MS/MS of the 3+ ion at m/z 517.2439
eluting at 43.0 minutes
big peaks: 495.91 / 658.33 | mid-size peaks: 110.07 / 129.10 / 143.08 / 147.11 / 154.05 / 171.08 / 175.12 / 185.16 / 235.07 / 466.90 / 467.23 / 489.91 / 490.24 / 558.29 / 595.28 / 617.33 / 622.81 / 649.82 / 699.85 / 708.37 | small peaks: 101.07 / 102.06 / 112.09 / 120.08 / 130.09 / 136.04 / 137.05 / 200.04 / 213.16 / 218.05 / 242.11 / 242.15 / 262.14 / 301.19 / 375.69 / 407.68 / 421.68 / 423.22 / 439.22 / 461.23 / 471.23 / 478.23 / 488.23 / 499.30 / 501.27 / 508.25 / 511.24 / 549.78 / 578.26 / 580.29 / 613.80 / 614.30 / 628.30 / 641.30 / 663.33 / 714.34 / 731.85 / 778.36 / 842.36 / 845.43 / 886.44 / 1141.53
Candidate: SM[Oxidation]AENRHLQYER
Match confidence: 99%
Modifications: oxidation on M2 | Theoretical neutral mass: 1548.7103 Da | Matched intensity: 66% | Bonds covered: 10 of 11 | Protein: Thiol S-methyltransferase TMT1B (TMT1B, Q6UX53) | Neutral mass: 1548.710 Da
Peak assignments:
| m/z | ion |
|---|---|
| 101.07 | immonium Q |
| 102.06 | immonium E |
| 110.07 | immonium H |
| 112.09 | immonium R-17 |
| 171.08 | b2-64 |
| 175.12 | y1 |
| 235.07 | b2 |
| 242.11 | b3-64 |
| 242.15 | internal-LQ |
| 421.68 | b7^2+ |
| 423.22 | y6^2+ |
| 439.22 | y10^3+ |
| 467.23 | y3 |
| 471.23 | internal-AENR |
| 478.23 | b8^2+ |
| 488.23 | y11^3+ |
| 495.91 | precursor-64^3+ |
| 501.27 | y7^2+ |
| 511.24 | precursor-18^3+ |
| 549.78 | y8-17^2+ |
| 558.29 | y8^2+ |
| 578.26 | y4-17 |
| 595.28 | y4 |
| 613.80 | y9-18^2+ |
| 614.30 | y9-17^2+ |
| 622.81 | y9^2+ |
| 641.30 | b6-64 |
| 649.82 | y10-17^2+ |
| 658.33 | y10^2+ |
| 699.85 | y11-64^2+ |
| 708.37 | y5 |
| 731.85 | y11^2+ |
| 778.36 | b7-64 |
| 842.36 | b7 |
| 845.43 | y6 |

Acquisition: The biological material was derived from Homo sapiens. Conditions of this sample: method: Q Exactive, LC-MS/MS. Peptides were produced with trypsin as the protease. For these spectra the fragmentation method was HCD.